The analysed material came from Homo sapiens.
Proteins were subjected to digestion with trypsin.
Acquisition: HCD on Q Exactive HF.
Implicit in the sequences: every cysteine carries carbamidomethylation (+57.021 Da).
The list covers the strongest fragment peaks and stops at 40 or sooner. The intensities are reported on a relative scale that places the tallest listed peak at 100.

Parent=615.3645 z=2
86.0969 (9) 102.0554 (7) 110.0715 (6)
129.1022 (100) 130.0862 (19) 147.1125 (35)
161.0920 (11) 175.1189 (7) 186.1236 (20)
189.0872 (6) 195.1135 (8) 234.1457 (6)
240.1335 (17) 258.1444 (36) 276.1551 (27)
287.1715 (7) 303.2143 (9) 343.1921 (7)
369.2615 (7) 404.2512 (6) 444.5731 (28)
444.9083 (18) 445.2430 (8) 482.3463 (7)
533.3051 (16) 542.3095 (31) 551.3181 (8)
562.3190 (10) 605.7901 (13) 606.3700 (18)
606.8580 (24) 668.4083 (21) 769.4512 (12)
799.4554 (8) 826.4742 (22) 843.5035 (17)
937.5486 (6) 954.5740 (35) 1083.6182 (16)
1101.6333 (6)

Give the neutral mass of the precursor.
The neutral mass is 1228.714 Da, from (m/z − 1.00728) × 2.

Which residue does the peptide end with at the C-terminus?
Lysine, written K.

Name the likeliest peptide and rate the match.
- RVLLGETGKEK, 0.99

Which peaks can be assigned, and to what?
y1-H2O: 129.1022
y2-H2O: 258.1444
b9: 954.5740
y1: 147.1125
b10++: 542.3095
y2: 276.1551
precursor-NH3++: 606.8580
b8: 826.4742
b6: 668.4083
int(GK): 186.1236
y1-NH3: 130.0862
b10-H2O++: 533.3051
b10: 1083.6182
b7: 769.4512
y5: 562.3190
immonium L/I: 86.0969
b4: 482.3463
b3: 369.2615
int(TGK): 287.1715
immonium E: 102.0554
b9-NH3: 937.5486
y3: 404.2512

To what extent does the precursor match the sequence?
The calculated m/z equals 615.3642; accordingly, the error equals +0.4 ppm.

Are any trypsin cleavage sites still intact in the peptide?
It contains 2, located after R1 and K9.